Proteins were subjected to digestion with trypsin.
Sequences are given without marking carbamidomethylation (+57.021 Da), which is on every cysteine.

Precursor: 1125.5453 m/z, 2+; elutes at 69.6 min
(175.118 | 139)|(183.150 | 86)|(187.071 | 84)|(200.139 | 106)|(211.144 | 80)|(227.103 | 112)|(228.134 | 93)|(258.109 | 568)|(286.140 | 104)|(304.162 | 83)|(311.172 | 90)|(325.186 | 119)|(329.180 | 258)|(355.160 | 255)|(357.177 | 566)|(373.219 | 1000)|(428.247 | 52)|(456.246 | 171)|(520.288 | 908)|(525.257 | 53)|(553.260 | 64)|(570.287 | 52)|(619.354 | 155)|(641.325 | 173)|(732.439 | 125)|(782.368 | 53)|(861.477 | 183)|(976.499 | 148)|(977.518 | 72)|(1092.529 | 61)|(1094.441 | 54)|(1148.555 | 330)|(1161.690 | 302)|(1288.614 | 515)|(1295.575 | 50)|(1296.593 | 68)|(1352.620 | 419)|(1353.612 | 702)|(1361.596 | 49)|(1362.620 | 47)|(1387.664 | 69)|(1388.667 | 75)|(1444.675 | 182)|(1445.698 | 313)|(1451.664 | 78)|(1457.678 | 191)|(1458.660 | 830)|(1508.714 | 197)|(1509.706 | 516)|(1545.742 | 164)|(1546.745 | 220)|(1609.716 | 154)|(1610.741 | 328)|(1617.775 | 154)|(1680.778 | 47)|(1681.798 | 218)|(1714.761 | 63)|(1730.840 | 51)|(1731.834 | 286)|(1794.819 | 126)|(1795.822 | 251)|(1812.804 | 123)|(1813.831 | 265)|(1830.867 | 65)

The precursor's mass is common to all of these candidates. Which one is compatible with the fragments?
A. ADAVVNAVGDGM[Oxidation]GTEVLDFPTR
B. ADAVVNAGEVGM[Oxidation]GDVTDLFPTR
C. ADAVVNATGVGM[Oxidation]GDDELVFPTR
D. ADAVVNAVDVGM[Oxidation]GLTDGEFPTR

ADAVVNATGVGM[Oxidation]GDDELVFPTR, choice C. b and y ions matched in the spectrum: 12 for A, 11 for B, 20 for C and 13 for D.

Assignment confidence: 0.99
Peak annotations: 175.118 (y1) | 187.071 (b2) | 258.109 (b3) | 286.140 (int. DAV) | 329.180 (a4) | 357.177 (b4) | 373.219 (y3) | 428.247 (a5) | 456.246 (b5) | 520.288 (y4) | 553.260 (b6-NH3) | 570.287 (b6) | 619.354 (y5) | 641.325 (b7) | 732.439 (y6) | 782.368 (b9-NH3) | 861.477 (y7) | 976.499 (y8) | 1148.555 (y10) | 1288.614 (y12-CH4SO) | 1295.575 (y11) | 1352.620 (y12) | 1451.664 (y13) | 1508.714 (y14) | 1545.742 (y15-CH4SO) | 1546.745 (y15-CH4SO isotope) | 1680.778 (y16) | 1730.840 (y17-CH4SO) | 1794.819 (y17) | 1795.822 (y17 isotope)